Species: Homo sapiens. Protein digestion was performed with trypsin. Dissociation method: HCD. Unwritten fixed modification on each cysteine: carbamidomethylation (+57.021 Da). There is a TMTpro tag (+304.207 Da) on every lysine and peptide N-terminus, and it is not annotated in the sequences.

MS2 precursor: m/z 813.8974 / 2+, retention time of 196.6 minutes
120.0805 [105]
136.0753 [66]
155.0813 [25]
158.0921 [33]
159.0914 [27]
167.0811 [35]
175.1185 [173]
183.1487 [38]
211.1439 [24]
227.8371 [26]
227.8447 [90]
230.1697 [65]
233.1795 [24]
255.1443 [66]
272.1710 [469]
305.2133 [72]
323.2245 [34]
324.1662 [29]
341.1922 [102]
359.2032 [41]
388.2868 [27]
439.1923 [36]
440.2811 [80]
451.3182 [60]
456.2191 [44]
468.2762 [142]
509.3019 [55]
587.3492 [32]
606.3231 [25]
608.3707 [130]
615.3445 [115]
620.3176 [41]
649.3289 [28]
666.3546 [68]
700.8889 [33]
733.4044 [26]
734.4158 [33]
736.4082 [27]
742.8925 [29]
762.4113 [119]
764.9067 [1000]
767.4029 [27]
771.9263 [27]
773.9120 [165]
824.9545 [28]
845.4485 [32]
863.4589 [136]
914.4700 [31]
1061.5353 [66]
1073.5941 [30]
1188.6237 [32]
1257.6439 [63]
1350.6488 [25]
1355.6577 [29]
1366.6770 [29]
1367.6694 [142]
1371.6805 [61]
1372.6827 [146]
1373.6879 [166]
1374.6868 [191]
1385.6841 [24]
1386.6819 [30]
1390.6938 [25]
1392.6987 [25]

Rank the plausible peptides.
1. YFFTPLDS(ph)PR, firm

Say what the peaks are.
175.1185 y1
272.1710 y2
468.2762 b1
615.3445 b2
762.4113 b3
863.4589 b4
1073.5941 b6
1188.6237 b7
158.0921 y1-NH3
255.1443 y2-NH3
341.1922 y3-H3PO4
456.2191 y4-H3PO4
666.3546 y6-H3PO4
767.4029 y7-H3PO4
914.4700 y8-H3PO4
1061.5353 y9-H3PO4
845.4485 b4-H2O
1257.6439 b8-H3PO4
440.2811 a1
587.3492 a2
734.4158 a3
764.9067 precursor-H3PO4^2+
183.1487 int. PL-CO
211.1439 int. PL
120.0805 F immonium
136.0753 Y immonium
305.2133 cleaved tag

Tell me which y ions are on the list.
y1 and y2.

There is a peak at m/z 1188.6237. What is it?
The peak at m/z 1188.6237 belongs to b7, i.e. the first 7 residues (YFFTPLD), charge 1+.